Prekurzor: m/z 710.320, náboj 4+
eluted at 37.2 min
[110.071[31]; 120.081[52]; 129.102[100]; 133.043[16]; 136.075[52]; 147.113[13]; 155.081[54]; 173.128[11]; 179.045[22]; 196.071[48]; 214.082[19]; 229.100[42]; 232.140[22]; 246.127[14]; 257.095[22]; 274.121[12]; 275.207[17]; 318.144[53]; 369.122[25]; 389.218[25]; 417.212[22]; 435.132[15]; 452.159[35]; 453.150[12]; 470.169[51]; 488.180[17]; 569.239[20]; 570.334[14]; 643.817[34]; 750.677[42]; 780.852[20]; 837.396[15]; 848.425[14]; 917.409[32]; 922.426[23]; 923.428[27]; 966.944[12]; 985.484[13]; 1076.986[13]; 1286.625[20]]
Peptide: C[+57.0215]LN[+0.9840]TVPGYVC[+57.0215]LC[+57.0215]NPGFHYDASHKK
Confidence: 70%
Not ruled out: C[+57.0215]LNTVPGYVC[+57.0215]LC[+57.0215]NPGFHYDASHKK picked at isotope +1 [20%]
Either deamidation, or the instrument picked a heavier isotope.
From protein: Latent-transforming growth factor beta-binding protein 2 (LTBP2, Q14767)
Residues: 1502-1525
Species: Homo sapiens
Observed mass: 2837.251 Da
Labelled peaks, assuming the first: 110.071 = imm H; 120.081 = imm F; 129.102 = y1-H2O; 133.043 = a1; 136.075 = imm Y; 147.113 = y1; 246.127 = a2; 274.121 = b2; 275.207 = y2; 318.144 = internal-PGY; 417.212 = internal-VPGY; 570.334 = y5; 643.817 = y11++; 750.677 = y19+++; 780.852 = y13++; 837.396 = y14++; 848.425 = y7; 917.409 = y15++; 966.944 = y16++; 985.484 = y8; 1076.986 = y18++; 1286.625 = y11

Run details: The sample was sourced from Homo sapiens. The study characterises the normal human urinary proteome and endogenous peptidome as a reference for biomarker discovery. Urine from six healthy individuals was separated by ultrafiltration into a protein fraction and an endogenous peptide fraction, which were each fractionated and analysed by LC-MS/MS in duplicate injections. Sample conditions: material: urine; clinical group: healthy; extract: protein fraction (ultrafiltration retentate, digested); fraction: fraction 7-9; method: LC-MS/MS, Q Exactive. The method of fragmentation was HCD.